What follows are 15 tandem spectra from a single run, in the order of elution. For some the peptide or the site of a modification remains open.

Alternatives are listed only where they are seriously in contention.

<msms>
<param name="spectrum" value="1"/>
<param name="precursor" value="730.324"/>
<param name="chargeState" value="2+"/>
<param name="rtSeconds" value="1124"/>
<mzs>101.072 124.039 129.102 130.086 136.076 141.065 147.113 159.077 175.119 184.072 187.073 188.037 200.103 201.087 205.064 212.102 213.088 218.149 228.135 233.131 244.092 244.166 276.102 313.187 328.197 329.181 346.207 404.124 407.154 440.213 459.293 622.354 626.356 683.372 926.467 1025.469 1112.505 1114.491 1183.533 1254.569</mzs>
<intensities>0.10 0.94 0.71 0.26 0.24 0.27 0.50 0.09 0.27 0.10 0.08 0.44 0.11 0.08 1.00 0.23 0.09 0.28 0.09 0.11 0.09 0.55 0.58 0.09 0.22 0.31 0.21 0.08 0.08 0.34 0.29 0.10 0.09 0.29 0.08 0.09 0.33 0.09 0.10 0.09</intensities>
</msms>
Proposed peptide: GM(+15.99)AASC(+57.02)NEYLQAK isolated at M+1
Reliability: secure, 99%
Explained peaks: {"Q immonium": 101.072, "y1-H2O": 129.102, "y1-NH3": 130.086, "Y immonium": 136.076, "b2-CH4SO": 141.065, "y1": 147.113, "internal-AS": 159.077, "internal-QA": 200.103, "b2": 205.064, "b3-CH4SO": 212.102, "y2": 218.149, "internal-NE": 244.092, "b3": 276.102, "internal-LQA": 313.187, "y3-H2O": 328.197, "y3-NH3": 329.181, "y3": 346.207, "internal-C(+57.02)NE": 404.124, "internal-NEY": 407.154, "y4": 459.293, "y5": 622.354, "y8": 1025.469, "y9": 1112.505, "y10": 1183.533, "y11": 1254.569}

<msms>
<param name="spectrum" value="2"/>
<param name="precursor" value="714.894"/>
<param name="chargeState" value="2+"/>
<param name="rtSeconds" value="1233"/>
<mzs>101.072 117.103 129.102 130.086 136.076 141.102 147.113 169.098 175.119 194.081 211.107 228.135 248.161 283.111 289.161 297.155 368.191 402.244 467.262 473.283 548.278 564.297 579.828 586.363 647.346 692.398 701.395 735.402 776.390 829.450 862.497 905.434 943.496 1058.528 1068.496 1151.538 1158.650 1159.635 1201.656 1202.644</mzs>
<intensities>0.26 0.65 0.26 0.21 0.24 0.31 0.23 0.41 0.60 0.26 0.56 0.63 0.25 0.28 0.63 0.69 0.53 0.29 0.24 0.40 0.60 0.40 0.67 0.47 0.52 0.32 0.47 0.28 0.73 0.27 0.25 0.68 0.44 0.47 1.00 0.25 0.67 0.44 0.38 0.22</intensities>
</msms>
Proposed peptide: no peptide assigned

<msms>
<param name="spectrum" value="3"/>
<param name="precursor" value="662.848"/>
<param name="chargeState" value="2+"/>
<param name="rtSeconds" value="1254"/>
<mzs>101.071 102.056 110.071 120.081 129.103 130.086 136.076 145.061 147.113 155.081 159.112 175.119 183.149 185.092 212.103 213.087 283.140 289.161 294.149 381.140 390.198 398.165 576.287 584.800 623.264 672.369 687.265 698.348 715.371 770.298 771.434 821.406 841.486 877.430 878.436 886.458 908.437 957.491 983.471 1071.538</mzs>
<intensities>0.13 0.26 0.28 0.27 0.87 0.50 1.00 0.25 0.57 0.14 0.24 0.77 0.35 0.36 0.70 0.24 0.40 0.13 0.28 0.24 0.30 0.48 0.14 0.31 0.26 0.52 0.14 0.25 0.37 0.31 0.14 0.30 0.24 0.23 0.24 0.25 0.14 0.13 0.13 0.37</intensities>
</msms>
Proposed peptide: unknown

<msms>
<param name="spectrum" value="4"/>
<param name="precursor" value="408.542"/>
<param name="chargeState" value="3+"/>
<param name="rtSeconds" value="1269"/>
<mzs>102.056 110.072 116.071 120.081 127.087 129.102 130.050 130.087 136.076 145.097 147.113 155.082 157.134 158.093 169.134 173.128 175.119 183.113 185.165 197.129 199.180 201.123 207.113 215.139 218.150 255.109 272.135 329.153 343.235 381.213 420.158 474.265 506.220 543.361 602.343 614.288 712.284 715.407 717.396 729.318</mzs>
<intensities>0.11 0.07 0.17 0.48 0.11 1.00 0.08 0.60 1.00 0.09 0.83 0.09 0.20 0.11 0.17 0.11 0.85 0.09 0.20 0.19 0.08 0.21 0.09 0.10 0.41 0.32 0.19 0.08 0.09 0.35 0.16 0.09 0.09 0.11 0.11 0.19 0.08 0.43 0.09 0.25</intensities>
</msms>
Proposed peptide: DRLNDDLYAK isolated at M+1
Reliability: secure, 99%
Explained peaks: {"y1-H2O": 129.102, "y1-NH3": 130.087, "Y immonium": 136.076, "y1": 147.113, "y2-NH3": 201.123, "y2": 218.150, "b2-NH3": 255.109, "b2": 272.135, "y3": 381.213, "b5": 614.288, "b6-NH3": 712.284, "b6": 729.318}

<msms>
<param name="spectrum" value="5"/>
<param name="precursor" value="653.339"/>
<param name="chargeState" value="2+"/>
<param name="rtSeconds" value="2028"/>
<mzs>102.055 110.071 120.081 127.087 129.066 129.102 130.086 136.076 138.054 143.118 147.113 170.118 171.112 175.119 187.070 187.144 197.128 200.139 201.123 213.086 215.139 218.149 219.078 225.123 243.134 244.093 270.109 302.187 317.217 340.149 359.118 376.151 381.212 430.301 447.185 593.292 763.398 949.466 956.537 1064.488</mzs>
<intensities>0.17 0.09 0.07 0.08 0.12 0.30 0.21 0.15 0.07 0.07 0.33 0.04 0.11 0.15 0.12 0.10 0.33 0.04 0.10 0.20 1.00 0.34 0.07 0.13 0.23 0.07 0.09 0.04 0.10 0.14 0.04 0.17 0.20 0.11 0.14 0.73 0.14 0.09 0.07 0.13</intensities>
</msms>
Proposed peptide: EIDAM(+15.99)EK(+43.01)LVAK
Reliability: uncertain, 40%
Lower-ranked matches: none of these (uncertain, 60%)
Explained peaks: {"a1": 102.055, "y1-H2O": 129.102, "y1-NH3": 130.086, "internal-VA-CO": 143.118, "y1": 147.113, "internal-VA": 171.112, "internal-DA": 187.070, "y2-H2O": 200.139, "y2-NH3": 201.123, "a2": 215.139, "y2": 218.149, "internal-AM(+15.99)": 219.078, "b2-H2O": 225.123, "b2": 243.134, "y3": 317.217, "b3-H2O": 340.149, "y4": 430.301}

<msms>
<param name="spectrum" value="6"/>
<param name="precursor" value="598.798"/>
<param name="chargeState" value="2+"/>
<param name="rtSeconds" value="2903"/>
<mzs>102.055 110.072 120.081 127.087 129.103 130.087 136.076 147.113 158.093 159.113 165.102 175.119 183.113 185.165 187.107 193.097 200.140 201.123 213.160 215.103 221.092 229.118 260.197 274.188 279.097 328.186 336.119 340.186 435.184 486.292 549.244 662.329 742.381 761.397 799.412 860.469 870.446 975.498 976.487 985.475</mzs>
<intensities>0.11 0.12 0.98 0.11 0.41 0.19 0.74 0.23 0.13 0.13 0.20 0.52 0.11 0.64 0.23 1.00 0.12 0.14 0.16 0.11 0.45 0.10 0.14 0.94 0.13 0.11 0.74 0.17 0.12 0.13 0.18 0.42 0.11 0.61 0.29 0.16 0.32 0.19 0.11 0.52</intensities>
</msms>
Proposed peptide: GYDVVIC(+57.02)DVR isolated at M+1
Reliability: probable, 90%
Explained peaks: {"Y immonium": 136.076, "y1-NH3": 158.093, "y1": 175.119, "internal-VI-CO": 185.165, "internal-DV-CO": 187.107, "a2": 193.097, "internal-VI": 213.160, "internal-DV": 215.103, "b2": 221.092, "y2": 274.188, "internal-YD": 279.097, "b3": 336.119, "b4": 435.184, "y4": 549.244, "y5": 662.329, "y6": 761.397, "y7": 860.469, "y8": 975.498}

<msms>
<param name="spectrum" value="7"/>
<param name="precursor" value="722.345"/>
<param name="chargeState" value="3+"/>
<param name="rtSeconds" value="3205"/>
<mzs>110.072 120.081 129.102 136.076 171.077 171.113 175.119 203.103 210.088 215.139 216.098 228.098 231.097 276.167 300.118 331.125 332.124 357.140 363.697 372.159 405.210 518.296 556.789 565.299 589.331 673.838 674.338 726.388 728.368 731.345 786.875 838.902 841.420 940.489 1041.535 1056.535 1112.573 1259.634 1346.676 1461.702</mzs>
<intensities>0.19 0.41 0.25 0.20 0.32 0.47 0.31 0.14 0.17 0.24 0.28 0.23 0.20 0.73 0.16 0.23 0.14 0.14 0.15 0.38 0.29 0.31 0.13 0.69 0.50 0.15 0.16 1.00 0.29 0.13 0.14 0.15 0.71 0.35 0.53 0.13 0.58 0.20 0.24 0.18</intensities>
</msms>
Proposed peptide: IGSTESQDSFATVDHAIETR isolated at M+1
Reliability: secure, 99%
Explained peaks: {"H immonium": 110.072, "F immonium": 120.081, "b2": 171.113, "y1": 175.119, "internal-TE-CO": 203.103, "internal-SQ": 216.098, "internal-TE": 231.097, "y2": 276.167, "internal-SQD": 331.125, "y6²⁺": 363.697, "y3": 405.210, "y4": 518.296, "y10²⁺": 556.789, "y5": 589.331, "y12²⁺": 673.838, "y12²⁺+i": 674.338, "y6": 726.388, "y13²⁺": 731.345, "y14-NH3²⁺": 786.875, "y15²⁺": 838.902, "y7": 841.420, "y8": 940.489, "y9": 1041.535, "y10": 1112.573, "y11": 1259.634, "y12": 1346.676, "y13": 1461.702}

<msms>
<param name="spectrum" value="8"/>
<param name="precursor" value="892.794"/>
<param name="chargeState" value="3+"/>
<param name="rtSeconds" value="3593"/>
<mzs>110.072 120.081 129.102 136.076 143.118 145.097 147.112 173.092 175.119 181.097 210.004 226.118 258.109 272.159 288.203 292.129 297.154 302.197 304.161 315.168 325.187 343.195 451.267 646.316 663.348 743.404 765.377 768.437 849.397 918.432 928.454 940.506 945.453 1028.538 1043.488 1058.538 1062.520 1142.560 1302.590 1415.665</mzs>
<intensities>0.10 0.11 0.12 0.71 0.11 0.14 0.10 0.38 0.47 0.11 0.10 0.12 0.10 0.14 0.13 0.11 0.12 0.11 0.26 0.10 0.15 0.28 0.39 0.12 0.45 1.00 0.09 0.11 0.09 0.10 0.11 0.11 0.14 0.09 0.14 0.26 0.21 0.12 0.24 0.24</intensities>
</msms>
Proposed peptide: TAVAAPTNHPPSSATTLLSDPSAAELR isolated at M+1
Reliability: probable, 85%
Lower-ranked matches: none of these (outside chance, 15%)
Explained peaks: {"H immonium": 110.072, "a2": 145.097, "b2": 173.092, "y1": 175.119, "b3": 272.159, "y2": 288.203, "y6-NH3²⁺": 315.168, "b4-H2O": 325.187, "b4": 343.195, "y7": 743.404, "y9": 945.453, "y10": 1058.538}

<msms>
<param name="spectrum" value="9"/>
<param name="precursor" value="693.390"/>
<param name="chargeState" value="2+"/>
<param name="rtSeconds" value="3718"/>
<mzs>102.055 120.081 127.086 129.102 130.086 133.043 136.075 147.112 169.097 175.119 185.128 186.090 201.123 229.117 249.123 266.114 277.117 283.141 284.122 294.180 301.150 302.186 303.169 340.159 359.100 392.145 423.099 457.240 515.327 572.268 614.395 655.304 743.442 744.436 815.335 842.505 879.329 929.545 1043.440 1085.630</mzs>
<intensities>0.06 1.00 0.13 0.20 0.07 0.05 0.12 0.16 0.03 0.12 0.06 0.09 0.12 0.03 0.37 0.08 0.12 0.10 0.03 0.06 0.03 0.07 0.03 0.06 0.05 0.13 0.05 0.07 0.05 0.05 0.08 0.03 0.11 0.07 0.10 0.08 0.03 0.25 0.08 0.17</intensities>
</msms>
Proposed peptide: EK(+43.01)GVSVEVINLR
Reliability: favoured, 70%
Lower-ranked matches: (+43.01)-EKGVSVEVINLR (outside chance, 20%)
Explained peaks, assuming the first: {"a1": 102.055, "y1": 175.119, "b2-H2O": 283.141, "b2-NH3": 284.122, "b2": 301.150, "b3-H2O": 340.159, "b4": 457.240, "y4": 515.327, "y5": 614.395, "y6": 743.442, "y7": 842.505, "y8": 929.545, "y10": 1085.630}

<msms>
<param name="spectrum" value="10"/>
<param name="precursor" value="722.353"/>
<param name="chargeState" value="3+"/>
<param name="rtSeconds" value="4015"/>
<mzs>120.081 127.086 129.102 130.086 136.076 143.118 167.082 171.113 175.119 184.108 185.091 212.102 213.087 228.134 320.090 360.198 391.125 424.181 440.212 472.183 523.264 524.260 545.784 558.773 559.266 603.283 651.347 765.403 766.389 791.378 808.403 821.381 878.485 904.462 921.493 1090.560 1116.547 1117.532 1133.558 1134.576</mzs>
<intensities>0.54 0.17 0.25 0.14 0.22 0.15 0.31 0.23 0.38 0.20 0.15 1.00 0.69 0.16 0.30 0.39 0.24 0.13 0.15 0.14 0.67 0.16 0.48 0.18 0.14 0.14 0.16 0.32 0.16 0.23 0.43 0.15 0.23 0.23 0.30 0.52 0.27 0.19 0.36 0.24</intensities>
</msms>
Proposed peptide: no reliable match

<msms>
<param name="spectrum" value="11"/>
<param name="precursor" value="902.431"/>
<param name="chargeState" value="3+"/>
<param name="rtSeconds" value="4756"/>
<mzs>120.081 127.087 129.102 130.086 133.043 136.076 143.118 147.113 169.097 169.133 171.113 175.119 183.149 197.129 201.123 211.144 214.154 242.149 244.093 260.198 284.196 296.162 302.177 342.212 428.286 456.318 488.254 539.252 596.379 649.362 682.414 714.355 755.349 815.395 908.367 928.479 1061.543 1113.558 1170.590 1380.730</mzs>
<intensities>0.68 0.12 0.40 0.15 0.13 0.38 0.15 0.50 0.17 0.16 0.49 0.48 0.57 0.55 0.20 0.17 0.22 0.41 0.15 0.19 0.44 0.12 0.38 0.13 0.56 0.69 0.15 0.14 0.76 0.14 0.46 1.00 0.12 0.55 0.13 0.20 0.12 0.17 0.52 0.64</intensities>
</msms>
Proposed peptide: VSASAPDGAM(+15.99)C(+57.02)FLPIGGQLTPEQGQR isolated at M+2
Reliability: probable, 90%
Explained peaks: {"F immonium": 120.081, "C(cam) immonium": 133.043, "b2-H2O": 169.097, "y1": 175.119, "internal-DGA": 244.093, "y4": 488.254, "y6": 714.355, "y7": 815.395, "y8": 928.479, "y10": 1113.558, "y11": 1170.590, "y13": 1380.730}

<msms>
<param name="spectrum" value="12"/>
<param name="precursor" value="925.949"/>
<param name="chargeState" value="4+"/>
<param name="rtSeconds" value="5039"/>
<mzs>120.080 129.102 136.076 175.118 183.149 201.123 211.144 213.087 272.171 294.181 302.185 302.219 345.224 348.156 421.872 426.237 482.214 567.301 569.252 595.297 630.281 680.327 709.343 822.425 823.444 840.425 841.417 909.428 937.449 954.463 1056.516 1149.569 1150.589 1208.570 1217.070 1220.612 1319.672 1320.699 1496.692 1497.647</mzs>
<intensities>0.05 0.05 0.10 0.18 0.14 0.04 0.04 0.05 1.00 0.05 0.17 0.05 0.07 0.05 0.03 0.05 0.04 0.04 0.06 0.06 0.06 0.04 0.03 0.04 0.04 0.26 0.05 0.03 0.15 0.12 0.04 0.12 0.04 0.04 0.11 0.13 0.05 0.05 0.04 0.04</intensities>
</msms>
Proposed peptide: AWSHLGGLDPEDLENRPVTETDPLTNPIENDPR isolated at M+3
Reliability: probable, 85%
Lower-ranked matches: none of these (outside chance, 15%)
Explained peaks: {"y1": 175.118, "internal-PL-CO": 183.149, "internal-VT": 201.123, "internal-PL": 211.144, "internal-DP": 213.087, "y2": 272.171, "internal-PLTN": 426.237, "b4": 482.214, "a5": 567.301, "internal-PIEND": 569.252, "b5": 595.297, "y5": 630.281, "b7": 709.343, "b8": 822.425, "y7": 840.425, "b9": 937.449, "y8": 954.463, "y10-H2O": 1150.589, "b22²⁺": 1217.070}

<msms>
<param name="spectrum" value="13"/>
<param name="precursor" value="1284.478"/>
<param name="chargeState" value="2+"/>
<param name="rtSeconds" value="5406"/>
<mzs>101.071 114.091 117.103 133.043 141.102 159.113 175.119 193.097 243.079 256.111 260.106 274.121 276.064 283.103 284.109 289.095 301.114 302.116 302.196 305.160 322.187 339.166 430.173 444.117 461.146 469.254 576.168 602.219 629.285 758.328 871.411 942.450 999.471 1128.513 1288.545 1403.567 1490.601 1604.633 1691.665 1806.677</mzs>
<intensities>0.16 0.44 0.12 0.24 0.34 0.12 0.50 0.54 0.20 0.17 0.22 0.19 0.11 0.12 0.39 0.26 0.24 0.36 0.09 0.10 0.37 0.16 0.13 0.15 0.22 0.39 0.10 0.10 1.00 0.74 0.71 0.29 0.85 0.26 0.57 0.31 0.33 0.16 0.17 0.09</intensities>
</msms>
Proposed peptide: (+42.01)-VC(+57.02)QGDC(+57.02)DSNSDC(+57.02)EGALEC(+57.02)FFR
Reliability: favoured, 80%
Lower-ranked matches: none of these (outside chance, 20%)
Explained peaks: {"Q immonium": 101.071, "a1": 114.091, "C(cam) immonium": 133.043, "y1": 175.119, "a2": 274.121, "internal-DC(+57.02)": 276.064, "b2-H2O": 284.109, "internal-C(+57.02)Q": 289.095, "internal-QGD": 301.114, "b2": 302.116, "y2-NH3": 305.160, "y2": 322.187, "b3": 430.173, "internal-C(+57.02)QGD": 461.146, "y3": 469.254, "b5": 602.219, "y4": 629.285, "y5": 758.328, "y6": 871.411, "y7": 942.450, "y8": 999.471, "y9": 1128.513, "y10": 1288.545, "y11": 1403.567, "y12": 1490.601, "y13": 1604.633, "y14": 1691.665}

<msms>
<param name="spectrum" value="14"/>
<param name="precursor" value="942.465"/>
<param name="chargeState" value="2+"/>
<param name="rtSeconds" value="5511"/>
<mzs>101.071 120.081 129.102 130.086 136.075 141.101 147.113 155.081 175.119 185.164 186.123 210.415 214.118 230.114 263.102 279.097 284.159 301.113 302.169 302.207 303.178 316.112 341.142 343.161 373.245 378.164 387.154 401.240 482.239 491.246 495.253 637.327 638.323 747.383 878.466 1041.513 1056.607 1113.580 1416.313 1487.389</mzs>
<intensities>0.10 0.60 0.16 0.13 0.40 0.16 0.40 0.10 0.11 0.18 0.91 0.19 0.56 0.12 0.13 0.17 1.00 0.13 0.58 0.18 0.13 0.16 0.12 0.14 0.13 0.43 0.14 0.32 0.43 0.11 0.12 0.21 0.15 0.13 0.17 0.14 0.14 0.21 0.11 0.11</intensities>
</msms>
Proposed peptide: NVEDAAELYLQAANAYK isolated at M+1
Reliability: favoured, 80%
Lower-ranked matches: none of these (outside chance, 20%)
Explained peaks: {"Q immonium": 101.071, "y1-H2O": 129.102, "y1-NH3": 130.086, "Y immonium": 136.075, "y1": 147.113, "a2": 186.123, "b2": 214.118, "internal-EDA": 316.112, "b3": 343.161, "y4": 495.253, "y6": 637.327, "y8": 878.466}

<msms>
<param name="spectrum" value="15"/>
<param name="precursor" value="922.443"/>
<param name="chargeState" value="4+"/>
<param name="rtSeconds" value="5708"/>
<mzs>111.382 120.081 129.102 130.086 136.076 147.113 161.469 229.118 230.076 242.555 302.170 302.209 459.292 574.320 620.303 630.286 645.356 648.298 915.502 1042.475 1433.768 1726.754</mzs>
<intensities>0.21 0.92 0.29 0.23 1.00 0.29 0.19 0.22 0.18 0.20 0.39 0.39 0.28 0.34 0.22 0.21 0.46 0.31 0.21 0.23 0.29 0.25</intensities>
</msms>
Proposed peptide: DGGITGFIYGSPNFDDGDRVETTAIATGDVAN(+0.98)GGVVK
Reliability: uncertain, 60%
Lower-ranked matches: none of these (uncertain, 40%)
Explained peaks: {"F immonium": 120.081, "y1-H2O": 129.102, "y1-NH3": 130.086, "Y immonium": 136.076, "y1": 147.113, "internal-VE": 229.118, "b3": 230.076, "y5": 459.292, "y6": 574.320, "a7": 620.303, "b7-H2O": 630.286, "y7": 645.356, "b7": 648.298, "b20²⁺": 1042.475}

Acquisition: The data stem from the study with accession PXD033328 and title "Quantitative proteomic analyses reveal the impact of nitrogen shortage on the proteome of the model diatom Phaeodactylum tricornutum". Source species: Phaeodactylum tricornutum. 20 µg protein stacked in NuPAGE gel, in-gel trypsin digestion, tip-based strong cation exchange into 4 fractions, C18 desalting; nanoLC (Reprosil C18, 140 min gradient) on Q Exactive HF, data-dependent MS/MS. Experimental condition: strain: Pt1 CCMP2561; material: cells; time: 7 days. Digestion was done with trypsin. Fragment spectra were generated by HCD and measured on Q Exactive HF.